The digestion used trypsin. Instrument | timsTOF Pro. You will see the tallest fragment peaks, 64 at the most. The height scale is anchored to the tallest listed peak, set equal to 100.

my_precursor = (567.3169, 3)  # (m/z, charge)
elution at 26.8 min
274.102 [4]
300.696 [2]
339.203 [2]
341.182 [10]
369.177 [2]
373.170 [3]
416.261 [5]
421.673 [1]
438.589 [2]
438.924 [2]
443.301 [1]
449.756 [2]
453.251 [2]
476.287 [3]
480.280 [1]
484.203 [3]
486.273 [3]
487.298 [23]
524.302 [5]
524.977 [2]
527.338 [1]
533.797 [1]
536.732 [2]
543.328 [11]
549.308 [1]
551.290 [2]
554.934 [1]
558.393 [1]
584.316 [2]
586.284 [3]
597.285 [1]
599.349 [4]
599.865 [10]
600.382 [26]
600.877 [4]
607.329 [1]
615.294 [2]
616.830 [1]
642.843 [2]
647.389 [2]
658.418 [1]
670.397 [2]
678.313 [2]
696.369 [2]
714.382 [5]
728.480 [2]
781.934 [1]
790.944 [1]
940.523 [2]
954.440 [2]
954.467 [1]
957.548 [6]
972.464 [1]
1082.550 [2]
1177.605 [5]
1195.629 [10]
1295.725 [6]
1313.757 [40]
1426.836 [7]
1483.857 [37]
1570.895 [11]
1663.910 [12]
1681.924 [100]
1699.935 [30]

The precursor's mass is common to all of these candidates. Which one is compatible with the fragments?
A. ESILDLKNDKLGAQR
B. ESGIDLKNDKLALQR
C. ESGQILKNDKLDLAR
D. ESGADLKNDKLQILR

B, ESGIDLKNDKLALQR. Tally of matched b and y ions: 2 for A, 17 for B, 4 for C and 4 for D.

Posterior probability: 99%
Explained peaks: 416.261 = y3 | 487.298 = y4 | 600.382 = y5 | 300.696 = y5²⁺ | 728.480 = y6 | 957.548 = y8 | 543.328 = y9²⁺ | 599.865 = y10²⁺ | 1313.757 = y11 | 1426.836 = y12 | 476.287 = y12³⁺ | 1483.857 = y13 | 1570.895 = y14 | 524.302 = y14³⁺ | 274.102 = b3 | 615.294 = b6 | 972.464 = b9 | 607.329 = b11²⁺ | 642.843 = b12²⁺ | 940.523 = y8-NH3 | 1295.725 = y11-H2O | 369.177 = b4-H2O | 484.203 = b5-H2O | 597.285 = b6-H2O | 954.440 = b9-H2O | 1082.550 = b10-H2O | 1195.629 = b11-H2O | 1699.935 = p | 373.170 = int(SGID)